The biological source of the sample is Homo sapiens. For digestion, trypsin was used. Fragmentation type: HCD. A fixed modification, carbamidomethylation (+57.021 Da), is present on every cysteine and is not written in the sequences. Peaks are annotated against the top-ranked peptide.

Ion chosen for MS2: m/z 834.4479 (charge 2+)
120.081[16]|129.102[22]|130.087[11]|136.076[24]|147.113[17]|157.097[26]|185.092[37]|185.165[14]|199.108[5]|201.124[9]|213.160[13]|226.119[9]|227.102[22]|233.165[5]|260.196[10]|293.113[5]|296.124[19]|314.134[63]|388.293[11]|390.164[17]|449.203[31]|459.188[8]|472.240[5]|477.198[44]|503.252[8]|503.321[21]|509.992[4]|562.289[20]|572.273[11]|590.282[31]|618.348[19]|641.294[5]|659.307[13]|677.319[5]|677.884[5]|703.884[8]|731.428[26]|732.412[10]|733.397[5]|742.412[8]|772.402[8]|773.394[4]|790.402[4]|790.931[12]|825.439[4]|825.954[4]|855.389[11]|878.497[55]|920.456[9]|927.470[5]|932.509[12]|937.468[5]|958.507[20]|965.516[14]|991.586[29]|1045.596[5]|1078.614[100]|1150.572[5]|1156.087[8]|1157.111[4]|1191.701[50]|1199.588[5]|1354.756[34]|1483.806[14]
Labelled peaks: imm. F 120.08, y1-18 129.10, y1-17 130.09, imm. Y 136.08, y1 147.11, a2 157.10, b2 185.09, PE-28 internal 199.11, LS internal 201.12, PE internal 227.10, y2 260.20, EY internal 293.11, b3-18 296.12, b3 314.13, y3 388.29, PEY internal 390.16, a4 449.20, b4-18 459.19, IDDK internal 472.24, b4 477.20, PEYL internal 503.25, y4 503.32, a5 562.29, b5-18 572.27, b5 590.28, y5 618.35, b6-18 659.31, b6 677.32, y11(2+) 677.88, y6 731.43, y12-18(2+) 733.40, y12(2+) 742.41, b7 790.40, y13(2+) 790.93, parent-18(2+) 825.44, y7 878.50, b8 937.47, y8 991.59, y9 1078.61, y10 1191.70, y11 1354.76, y12 1483.81
Assignment: SPEYLSLFIDDKLK (confident, 99%)
Formula: C78H122N16O24
Calculated monoisotopic mass: 1666.8818 Da
Matched intensity: 83%
Bonds covered: 13 of 13
Source protein: Cullin-3 (CUL3, Q13618)
Location: 384-397
Organism: Homo sapiens
Observed mass: 1666.881 Da
Stretches of unproven order: none